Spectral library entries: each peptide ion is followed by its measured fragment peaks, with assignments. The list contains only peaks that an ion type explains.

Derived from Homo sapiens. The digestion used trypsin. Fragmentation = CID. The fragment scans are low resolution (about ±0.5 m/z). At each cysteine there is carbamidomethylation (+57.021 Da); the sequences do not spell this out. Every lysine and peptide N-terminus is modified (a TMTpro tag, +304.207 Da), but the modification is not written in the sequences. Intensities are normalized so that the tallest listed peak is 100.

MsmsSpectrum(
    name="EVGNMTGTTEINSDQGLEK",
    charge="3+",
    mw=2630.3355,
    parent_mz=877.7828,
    ions={434.29: (10, "b1"), 451.35: (59, "y1"), 452.30: (11, "y1 13C"), 562.41: (18, "a3 or y2-H2O"), 580.40: (100, "y2"), 581.39: (21, "y2 13C"), 693.44: (22, "y3"), 719.34: (15, "b11^2 or y10^2"), 750.48: (55, "y4"), 751.49: (12, "y4 13C"), 819.89: (20, "y12^2 or b13^2"), 835.42: (23, "b5"), 932.46: (10, "b15-H2O^2"), 936.46: (22, "b6"), 960.98: (10, "b16-H2O^2"), 969.95: (54, "b16^2"), 993.49: (23, "b7 or y6"), 1017.45: (10, "b17-H2O^2"), 1026.48: (21, "b17^2"), 1080.62: (19, "y7"), 1094.55: (14, "b8"), 1177.59: (13, "y8-NH3 or b9-H2O"), 1194.65: (29, "y8"), 1324.61: (25, "b10"), 1437.71: (40, "b11"), 1438.70: (19, "b11 13C")}
)
Posterior probability: 99%